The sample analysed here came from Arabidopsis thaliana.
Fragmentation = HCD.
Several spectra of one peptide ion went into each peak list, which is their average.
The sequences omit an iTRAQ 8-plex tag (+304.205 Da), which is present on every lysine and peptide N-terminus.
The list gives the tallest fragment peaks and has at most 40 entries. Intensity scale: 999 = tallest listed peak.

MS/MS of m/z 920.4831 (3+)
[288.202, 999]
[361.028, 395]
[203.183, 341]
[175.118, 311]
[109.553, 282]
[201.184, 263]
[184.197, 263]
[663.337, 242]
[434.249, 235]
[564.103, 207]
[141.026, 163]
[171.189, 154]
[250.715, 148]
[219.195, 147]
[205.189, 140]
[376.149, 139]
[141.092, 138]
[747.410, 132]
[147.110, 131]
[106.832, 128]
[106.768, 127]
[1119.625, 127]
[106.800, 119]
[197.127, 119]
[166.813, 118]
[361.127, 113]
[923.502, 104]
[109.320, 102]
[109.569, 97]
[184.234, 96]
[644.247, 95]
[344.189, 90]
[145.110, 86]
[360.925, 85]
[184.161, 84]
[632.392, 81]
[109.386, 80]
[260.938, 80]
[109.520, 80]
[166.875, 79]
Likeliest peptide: EGNTEEEDKPVFLPYDLR [90%]
Cleavages seen: 6 of 17
Interpreted peaks: 175.118 -> y(1)+ | 288.202 -> y(2)+ | 344.189 -> internal PVF | 376.149 -> internal PYD | 434.249 -> b(1)+ | 663.337 -> y(5)+ | 923.502 -> y(7)+ | 1119.625 -> y(9)+